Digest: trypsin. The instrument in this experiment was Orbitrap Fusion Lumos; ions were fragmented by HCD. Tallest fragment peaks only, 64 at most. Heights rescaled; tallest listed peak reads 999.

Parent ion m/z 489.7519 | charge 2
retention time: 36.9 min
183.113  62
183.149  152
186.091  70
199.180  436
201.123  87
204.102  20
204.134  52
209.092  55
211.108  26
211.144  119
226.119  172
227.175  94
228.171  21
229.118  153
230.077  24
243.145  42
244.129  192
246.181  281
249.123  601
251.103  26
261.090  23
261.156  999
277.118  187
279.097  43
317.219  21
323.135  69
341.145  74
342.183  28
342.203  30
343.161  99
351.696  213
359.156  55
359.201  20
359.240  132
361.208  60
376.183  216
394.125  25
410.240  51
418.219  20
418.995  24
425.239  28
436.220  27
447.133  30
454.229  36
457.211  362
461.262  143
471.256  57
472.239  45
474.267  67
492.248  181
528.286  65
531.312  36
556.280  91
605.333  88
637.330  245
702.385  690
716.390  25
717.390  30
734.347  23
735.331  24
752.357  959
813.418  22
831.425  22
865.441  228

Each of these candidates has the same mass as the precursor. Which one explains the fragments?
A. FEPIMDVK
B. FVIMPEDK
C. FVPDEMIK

A

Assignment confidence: 0.99
Identified fragments:
- y(2)-H2O, 228.171
- y(2), 246.181
- a(2), 249.123
- b(2), 277.118
- internal-PIM, 342.183
- y(6)++, 351.696
- y(3), 361.208
- internal-PIMD, 457.211
- y(4), 492.248
- internal-PIMDV, 556.280
- y(5), 605.333
- y(6), 702.385
- y(7)-H2O, 813.418
- y(7), 831.425
Likely interfering peptide: LLDYDALR (2+, m/z 489.77): b(2) 227.175, b(3) 342.203, y(3) 359.240, y(4) 474.267, y(5) 637.330, y(6) 752.357, y(7) 865.441